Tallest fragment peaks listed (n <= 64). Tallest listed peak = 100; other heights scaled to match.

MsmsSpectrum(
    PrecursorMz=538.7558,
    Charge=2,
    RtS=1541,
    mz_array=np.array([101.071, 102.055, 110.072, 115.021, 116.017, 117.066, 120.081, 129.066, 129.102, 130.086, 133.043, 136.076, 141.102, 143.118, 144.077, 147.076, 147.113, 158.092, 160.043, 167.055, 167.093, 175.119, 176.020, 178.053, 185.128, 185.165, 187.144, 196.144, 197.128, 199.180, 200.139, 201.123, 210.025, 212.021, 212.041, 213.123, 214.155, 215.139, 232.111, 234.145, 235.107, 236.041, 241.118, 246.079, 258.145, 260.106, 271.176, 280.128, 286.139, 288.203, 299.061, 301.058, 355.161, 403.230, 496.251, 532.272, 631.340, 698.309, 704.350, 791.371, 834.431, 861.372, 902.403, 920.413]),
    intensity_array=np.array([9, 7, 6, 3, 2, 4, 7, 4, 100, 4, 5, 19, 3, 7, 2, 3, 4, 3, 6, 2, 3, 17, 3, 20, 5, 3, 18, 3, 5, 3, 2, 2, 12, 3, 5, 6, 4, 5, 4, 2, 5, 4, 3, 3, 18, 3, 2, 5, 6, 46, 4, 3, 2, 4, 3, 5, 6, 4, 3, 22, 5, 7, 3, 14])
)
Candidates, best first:
* [+57.0215]-VEC[+57.0215]VEDIR (confidence 0.90)
PTMs: carbamidomethylation on the N-terminus and carbamidomethylation on C3; Elemental formula: C43H73N13O17S; Precursor mass error: +0.2 ppm; Explained intensity: 52%; Cleavages seen: 7 of 7; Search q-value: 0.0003; Observed mass: 1075.497 Da
Ion assignments: 129.10 a1, 288.20 y2, 791.37 y6, 258.15 a2, 175.12 y1, 920.41 y7, 102.06 immonium E, 286.14 b2, 631.34 y5, 133.04 immonium C(cam), 532.27 y4, 232.11 C[+57.0215]V-CO internal, 403.23 y3, 158.09 y1-NH3, 260.11 C[+57.0215]V internal, 271.18 y2-NH3

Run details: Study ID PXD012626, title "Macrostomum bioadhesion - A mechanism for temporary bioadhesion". Species sampled: Macrostomum lignano. Conditions of this sample: strain: DV1; material: adhesive footprints. Cleavage enzyme: trypsin. Instrument used: Q Exactive. Fragmentation used: HCD.